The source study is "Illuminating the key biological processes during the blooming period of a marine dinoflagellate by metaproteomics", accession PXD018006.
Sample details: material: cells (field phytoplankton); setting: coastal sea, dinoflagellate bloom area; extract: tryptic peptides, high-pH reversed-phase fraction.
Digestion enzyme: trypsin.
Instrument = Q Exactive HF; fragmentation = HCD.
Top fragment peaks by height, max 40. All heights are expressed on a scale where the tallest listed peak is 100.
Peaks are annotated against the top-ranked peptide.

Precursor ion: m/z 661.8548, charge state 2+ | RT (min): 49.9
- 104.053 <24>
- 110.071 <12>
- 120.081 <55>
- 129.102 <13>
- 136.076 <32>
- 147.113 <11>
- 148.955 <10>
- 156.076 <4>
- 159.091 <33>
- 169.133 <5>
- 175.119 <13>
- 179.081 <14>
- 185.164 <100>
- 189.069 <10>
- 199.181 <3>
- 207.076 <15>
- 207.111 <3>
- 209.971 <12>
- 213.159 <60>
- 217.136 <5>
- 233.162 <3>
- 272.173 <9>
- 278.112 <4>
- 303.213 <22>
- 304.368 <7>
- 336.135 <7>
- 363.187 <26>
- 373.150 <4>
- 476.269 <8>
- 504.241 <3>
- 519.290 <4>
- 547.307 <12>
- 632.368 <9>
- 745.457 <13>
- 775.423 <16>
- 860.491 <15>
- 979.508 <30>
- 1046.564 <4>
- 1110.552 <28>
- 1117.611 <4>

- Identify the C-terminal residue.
  That is lysine (K).

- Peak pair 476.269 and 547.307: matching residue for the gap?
  Difference 71.038, in line with alanine (A) (residue mass 71.037).

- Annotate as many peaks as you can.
  M immonium: 104.05
F immonium: 120.08
y1-H2O: 129.10
y1: 147.11
a2: 185.16
int MG: 189.07
b2: 213.16
int MGF: 336.14
y3: 363.19
y4: 476.27
y5: 547.31
y7: 775.42
y9: 979.51
y10: 1110.55

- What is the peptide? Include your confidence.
  VLMGFIDAISEK
Certainty: 0.99
Other possibilities: none close

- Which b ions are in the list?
  b2.

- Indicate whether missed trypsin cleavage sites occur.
  There are none.